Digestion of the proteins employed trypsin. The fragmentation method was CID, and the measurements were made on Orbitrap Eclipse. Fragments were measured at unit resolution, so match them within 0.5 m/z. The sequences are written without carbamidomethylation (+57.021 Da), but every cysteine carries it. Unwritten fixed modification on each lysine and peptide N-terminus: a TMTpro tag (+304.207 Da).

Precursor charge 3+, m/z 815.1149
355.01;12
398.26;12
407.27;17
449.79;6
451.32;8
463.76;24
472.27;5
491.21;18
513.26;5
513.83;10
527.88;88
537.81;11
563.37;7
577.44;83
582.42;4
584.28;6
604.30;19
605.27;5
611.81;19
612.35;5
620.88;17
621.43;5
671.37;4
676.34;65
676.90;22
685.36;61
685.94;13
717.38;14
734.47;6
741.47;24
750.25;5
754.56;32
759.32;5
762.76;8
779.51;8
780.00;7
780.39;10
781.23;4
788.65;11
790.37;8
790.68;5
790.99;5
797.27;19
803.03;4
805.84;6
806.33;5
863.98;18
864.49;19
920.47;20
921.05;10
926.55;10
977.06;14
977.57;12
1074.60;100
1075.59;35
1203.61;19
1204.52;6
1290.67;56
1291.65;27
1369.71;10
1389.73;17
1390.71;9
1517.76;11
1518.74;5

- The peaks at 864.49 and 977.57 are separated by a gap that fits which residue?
  Spacing 113.08 -> leucine or isoleucine (L/I), residue mass 113.08.

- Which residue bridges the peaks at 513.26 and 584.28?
  The interval measures 71.02 and matches alanine (A), residue mass 71.04.

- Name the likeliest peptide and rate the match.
  * AHATQIQVSEPLFILSNDR - 0.99

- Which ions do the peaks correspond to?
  [(407.27, "b5^2"), (463.76, "b6^2"), (491.21, "y4"), (513.26, "b2"), (527.88, "b7^2"), (537.81, "y9^2"), (577.44, "b8^2"), (584.28, "b3"), (604.30, "y5"), (605.27, "y5 isotope"), (611.81, "b9-H2O^2"), (620.88, "b9^2"), (676.34, "b10-H2O^2"), (685.36, "b4 or b10^2"), (717.38, "y6"), (759.32, "y13^2"), (790.37, "b12^2"), (863.98, "b13^2"), (864.49, "y7"), (920.47, "b14^2"), (926.55, "b6"), (977.06, "b15^2"), (977.57, "y8"), (1074.60, "y9"), (1075.59, "y9 isotope"), (1203.61, "y10"), (1204.52, "y10 isotope"), (1290.67, "y11"), (1291.65, "y11 isotope"), (1369.71, "b10"), (1389.73, "y12"), (1390.71, "y12 isotope"), (1517.76, "y13"), (1518.74, "y13 isotope")]

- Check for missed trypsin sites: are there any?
  Missed sites: 0.

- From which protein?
  1D-myo-inositol 2-acetamido-2-deoxy-alpha-D-glucopyranoside deacetylase (mshB, A0A291QEW4), residues 245 to 263.

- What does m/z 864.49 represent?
  That's y7 at m/z 864.49, in other words the last 7 residues (FILSNDR), charge 1+.